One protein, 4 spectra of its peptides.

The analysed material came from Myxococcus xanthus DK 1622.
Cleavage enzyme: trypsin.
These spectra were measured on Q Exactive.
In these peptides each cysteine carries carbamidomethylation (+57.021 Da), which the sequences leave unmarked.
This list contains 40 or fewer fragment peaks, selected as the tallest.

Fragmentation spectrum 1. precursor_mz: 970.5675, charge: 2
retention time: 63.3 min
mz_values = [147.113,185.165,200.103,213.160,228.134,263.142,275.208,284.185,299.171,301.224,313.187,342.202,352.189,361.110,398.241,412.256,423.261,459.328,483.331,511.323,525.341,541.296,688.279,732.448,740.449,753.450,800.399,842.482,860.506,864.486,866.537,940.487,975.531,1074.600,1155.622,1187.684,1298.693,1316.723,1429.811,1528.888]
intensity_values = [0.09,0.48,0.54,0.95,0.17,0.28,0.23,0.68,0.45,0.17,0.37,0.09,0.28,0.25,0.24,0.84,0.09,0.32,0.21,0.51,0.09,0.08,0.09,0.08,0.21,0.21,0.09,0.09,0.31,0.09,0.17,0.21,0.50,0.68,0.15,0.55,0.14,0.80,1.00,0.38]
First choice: VLAQVLEIVDQCIALKK
Assignment confidence: 0.99
Fragment assignments: 147.113 y1, 185.165 a2, 200.103 internal AQ, 213.160 b2, 228.134 internal QV, 275.208 y2, 299.171 internal AQV, 313.187 internal LAQ, 342.202 internal VLE, 412.256 b4, 459.328 y4, 483.331 a5, 511.323 b5, 732.448 y6, 753.450 b7, 860.506 y7, 864.486 y15²⁺, 866.537 b8, 975.531 y8, 1074.600 y9, 1187.684 y10, 1316.723 y11, 1429.811 y12, 1528.888 y13

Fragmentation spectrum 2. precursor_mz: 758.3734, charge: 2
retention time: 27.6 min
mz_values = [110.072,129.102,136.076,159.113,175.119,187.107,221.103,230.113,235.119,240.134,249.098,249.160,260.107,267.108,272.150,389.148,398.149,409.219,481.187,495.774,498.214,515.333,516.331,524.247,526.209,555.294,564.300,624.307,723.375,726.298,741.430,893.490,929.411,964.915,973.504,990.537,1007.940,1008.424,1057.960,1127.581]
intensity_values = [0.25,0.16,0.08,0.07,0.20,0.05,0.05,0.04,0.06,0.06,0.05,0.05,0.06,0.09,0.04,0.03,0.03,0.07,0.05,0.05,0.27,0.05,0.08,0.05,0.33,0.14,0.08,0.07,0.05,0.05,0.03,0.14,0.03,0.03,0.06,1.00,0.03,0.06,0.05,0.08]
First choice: GAMEHPGLVTFNSR
Assignment confidence: 0.98
Fragment assignments: 110.072 immonium H, 175.119 y1, 235.119 internal HP, 249.098 internal EH-H2O, 260.107 b3, 267.108 internal EH, 389.148 b4, 398.149 internal MEH, 495.774 y9²⁺, 498.214 a5, 526.209 b5, 555.294 y10-H2O²⁺, 564.300 y10²⁺, 624.307 y5, 723.375 y6, 893.490 y8, 973.504 y9-NH3, 990.537 y9, 1127.581 y10

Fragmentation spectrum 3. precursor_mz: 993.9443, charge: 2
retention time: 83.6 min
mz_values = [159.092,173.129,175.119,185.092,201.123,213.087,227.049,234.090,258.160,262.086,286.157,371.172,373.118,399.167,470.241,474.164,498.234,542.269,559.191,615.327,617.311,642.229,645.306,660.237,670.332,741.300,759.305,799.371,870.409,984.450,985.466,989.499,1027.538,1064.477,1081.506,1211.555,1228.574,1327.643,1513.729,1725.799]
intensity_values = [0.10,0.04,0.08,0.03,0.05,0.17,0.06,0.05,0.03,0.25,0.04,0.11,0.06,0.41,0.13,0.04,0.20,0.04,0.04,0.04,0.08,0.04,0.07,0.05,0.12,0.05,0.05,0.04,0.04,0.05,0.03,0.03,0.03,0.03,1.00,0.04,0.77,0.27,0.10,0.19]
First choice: TCPDWVFPNAEGAGYFR
Assignment confidence: 0.99
Fragment assignments: 159.092 immonium W, 175.119 y1, 185.092 internal PD-CO, 213.087 internal PD, 234.090 a2, 258.160 internal WV-CO, 262.086 b2, 286.157 internal WV, 373.118 internal CPD, 399.167 internal PDW, 474.164 b4, 498.234 internal PDWV, 542.269 y4, 642.229 b5-H2O, 645.306 internal PDWVF, 660.237 b5, 670.332 y6, 741.300 b6-H2O, 759.305 b6, 799.371 y7, 870.409 y8, 984.450 y9, 1064.477 y10-NH3, 1081.506 y10, 1211.555 y11-NH3, 1228.574 y11, 1327.643 y12, 1513.729 y13, 1725.799 y15

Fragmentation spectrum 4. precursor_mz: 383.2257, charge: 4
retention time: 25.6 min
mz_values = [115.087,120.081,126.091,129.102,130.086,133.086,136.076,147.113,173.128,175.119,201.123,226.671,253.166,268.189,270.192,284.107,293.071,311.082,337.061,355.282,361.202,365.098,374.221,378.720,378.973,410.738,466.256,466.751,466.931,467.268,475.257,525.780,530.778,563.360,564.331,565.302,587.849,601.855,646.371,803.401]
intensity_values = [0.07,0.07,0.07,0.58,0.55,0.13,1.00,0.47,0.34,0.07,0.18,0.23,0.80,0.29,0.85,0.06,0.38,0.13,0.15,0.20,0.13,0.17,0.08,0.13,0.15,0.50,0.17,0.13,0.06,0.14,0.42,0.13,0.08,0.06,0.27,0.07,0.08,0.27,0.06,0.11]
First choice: LRLPTEVRPTGYK
Assignment confidence: 0.99
Fragment assignments: 129.102 y1-H2O, 130.086 y1-NH3, 136.076 immonium Y, 147.113 y1, 253.166 b2-NH3, 270.192 b2, 355.282 a3, 361.202 y6²⁺, 378.720 prec-H2O⁴⁺, 378.973 prec-NH3⁴⁺, 410.738 y7²⁺, 466.256 y8-H2O²⁺, 466.751 y8-NH3²⁺, 475.257 y8²⁺, 525.780 y9²⁺, 563.360 b5-H2O, 565.302 y5, 601.855 b11-H2O²⁺

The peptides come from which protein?
Aminopeptidase (MXAN_7158, Q1CWF2).

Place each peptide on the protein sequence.
LRLPTEVRPTGYK (50-62), GAMEHPGLVTFNSR (306-319), TCPDWVFPNAEGAGYFR (563-579), VLAQVLEIVDQCIALKK (876-892).

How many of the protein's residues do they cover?
61 out of 917 residues (7%).